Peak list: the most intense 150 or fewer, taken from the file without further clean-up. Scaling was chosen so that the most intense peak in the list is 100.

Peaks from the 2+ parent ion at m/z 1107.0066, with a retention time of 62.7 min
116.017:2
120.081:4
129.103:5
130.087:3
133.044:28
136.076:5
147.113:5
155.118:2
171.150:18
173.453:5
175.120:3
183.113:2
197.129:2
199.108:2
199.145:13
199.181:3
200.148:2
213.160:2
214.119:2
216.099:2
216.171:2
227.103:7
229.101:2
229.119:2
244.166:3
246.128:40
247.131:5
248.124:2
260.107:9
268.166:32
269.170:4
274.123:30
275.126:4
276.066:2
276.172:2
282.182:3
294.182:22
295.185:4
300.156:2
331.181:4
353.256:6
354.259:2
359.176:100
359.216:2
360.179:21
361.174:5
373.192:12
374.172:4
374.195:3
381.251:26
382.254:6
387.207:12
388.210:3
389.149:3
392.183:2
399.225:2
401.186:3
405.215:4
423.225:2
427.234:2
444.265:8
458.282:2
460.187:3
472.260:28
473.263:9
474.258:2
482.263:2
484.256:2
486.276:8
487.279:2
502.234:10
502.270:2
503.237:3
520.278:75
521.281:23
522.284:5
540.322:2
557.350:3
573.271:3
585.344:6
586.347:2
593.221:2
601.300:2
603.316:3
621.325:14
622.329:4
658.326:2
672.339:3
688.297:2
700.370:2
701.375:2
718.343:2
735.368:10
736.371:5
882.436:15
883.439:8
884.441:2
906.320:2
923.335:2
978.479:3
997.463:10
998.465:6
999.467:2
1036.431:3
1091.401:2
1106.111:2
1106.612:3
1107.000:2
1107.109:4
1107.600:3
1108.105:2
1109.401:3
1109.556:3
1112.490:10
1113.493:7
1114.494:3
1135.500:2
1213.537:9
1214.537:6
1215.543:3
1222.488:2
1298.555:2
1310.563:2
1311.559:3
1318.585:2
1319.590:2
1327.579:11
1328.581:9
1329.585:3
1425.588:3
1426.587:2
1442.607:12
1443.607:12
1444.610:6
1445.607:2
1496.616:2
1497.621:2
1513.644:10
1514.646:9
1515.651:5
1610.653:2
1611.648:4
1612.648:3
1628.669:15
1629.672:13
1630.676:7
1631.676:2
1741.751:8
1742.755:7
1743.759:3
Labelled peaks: 147.11 y(1), 294.18 y(2), 423.23 y(3), 520.28 y(4), 621.33 y(5), 735.37 y(6), 882.44 y(7), 997.46 y(8), 1112.49 y(9), 1213.54 y(10), 1327.58 y(11), 1442.61 y(12), 1513.64 y(13), 1628.67 y(14), 1741.75 y(15), 199.15 b(2), 359.18 b(3), 472.26 b(4), 585.34 b(5), 700.37 b(6), 129.10 y(1)-H2O, 130.09 y(1)-NH3, 276.17 y(2)-H2O, 405.22 y(3)-H2O, 502.27 y(4)-H2O, 603.32 y(5)-H2O, 718.34 y(6)-NH3, 1310.56 y(11)-NH3, 1425.59 y(12)-NH3, 1496.62 y(13)-NH3, 1610.65 y(14)-H2O, 1611.65 y(14)-NH3, 171.15 a(2), 331.18 a(3), 444.27 a(4), 557.35 a(5), 199.11 internal TP, 216.10 internal NT, 227.10 internal PE, 229.12 internal ID, 246.13 internal C[+57.0215]I-CO, 260.11 internal VC[+57.0215], 274.12 internal C[+57.0215]I, 300.16 internal IDA, 373.19 internal VC[+57.0215]I, 374.17 internal PEF, 387.21 internal C[+57.0215]II, 486.28 internal VC[+57.0215]II, 502.23 internal C[+57.0215]IID, 120.08 F immonium, 133.04 C(cam) immonium, 200.15 b(2) 13C, 247.13 internal C[+57.0215]I-CO 13C, 275.13 internal C[+57.0215]I 13C, 295.19 y(2) 13C, 360.18 b(3) 13C, 374.20 internal VC[+57.0215]I 13C, 388.21 internal C[+57.0215]II 13C, 473.26 b(4) 13C, 487.28 internal VC[+57.0215]II 13C, 503.24 internal C[+57.0215]IID 13C, 521.28 y(4) 13C, 522.28 y(4) 13C2, 586.35 b(5) 13C, 622.33 y(5) 13C, 701.38 b(6) 13C, 736.37 y(6) 13C, 883.44 y(7) 13C, 884.44 y(7) 13C2, 998.47 y(8) 13C, 999.47 y(8) 13C2, 1113.49 y(9) 13C, 1114.49 y(9) 13C2, 1214.54 y(10) 13C, 1215.54 y(10) 13C2, 1311.56 y(11)-NH3 13C, 1328.58 y(11) 13C, 1329.59 y(11) 13C2, 1426.59 y(12)-NH3 13C, 1443.61 y(12) 13C, 1444.61 y(12) 13C2, 1445.61 y(12) 13C3, 1497.62 y(13)-NH3 13C, 1514.65 y(13) 13C, 1515.65 y(13) 13C2, 1612.65 y(14)-NH3 13C, 1629.67 y(14) 13C, 1630.68 y(14) 13C2, 1631.68 y(14) 13C3, 1742.76 y(15) 13C, 1743.76 y(15) 13C2
Candidate peptides:
1. VVC[+57.0215]IIDADNTDDFNTPEFK, probability 99%
Chemical formula: C96H145N23O35S
Theoretical neutral mass: 2211.9994 Da
Explained intensity: 80%
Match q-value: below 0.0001
Neutral mass: 2211.999 Da

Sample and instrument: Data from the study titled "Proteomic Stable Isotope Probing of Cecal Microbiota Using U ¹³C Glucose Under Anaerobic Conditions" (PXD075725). Sample conditions: organism: mouse cecal microbiota; treatment: 100% U-13C glucose labelling; medium: deoxygenated M9 medium with 0.3 g/L sodium thioglycolate; setting: anaerobic incubation. Proteolysis was carried out with trypsin. These are HCD spectra acquired on Orbitrap Fusion Lumos.